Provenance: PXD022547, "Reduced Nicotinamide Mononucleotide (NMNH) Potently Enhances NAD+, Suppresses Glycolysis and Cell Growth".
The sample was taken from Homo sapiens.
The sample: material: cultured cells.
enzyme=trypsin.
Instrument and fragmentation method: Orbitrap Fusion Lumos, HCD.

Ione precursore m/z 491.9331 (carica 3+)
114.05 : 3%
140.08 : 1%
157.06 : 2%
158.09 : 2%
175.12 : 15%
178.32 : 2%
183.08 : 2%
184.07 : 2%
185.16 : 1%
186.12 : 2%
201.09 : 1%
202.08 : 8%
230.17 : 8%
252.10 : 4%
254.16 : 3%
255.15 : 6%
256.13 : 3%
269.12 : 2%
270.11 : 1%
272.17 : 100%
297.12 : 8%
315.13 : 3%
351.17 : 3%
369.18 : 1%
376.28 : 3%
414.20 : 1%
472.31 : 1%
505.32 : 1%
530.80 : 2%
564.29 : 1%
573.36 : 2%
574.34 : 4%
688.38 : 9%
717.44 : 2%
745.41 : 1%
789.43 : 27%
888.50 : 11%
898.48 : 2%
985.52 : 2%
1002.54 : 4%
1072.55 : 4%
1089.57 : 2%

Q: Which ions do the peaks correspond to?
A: y1 = 175.12, y2 = 272.17, y7++ = 530.80, b1 = 114.05, b2 = 201.09, b3 = 315.13, b4 = 414.20, y1-NH3 = 158.09, y2-H2O = 254.16, y2-NH3 = 255.15, b2-H2O = 183.08, b3-H2O = 297.12, int(SN-H2O) = 184.07, int(SN) = 202.08, int(NK(tmt)) = 472.31, int(TNK(tmt)) = 573.36, int(K(tmt)TD) = 574.34, int(NK(tmt)TD) = 688.38, whole tag = 230.17

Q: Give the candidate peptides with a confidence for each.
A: (ac)-ASNVTNK(tmt)TDPR, 0.99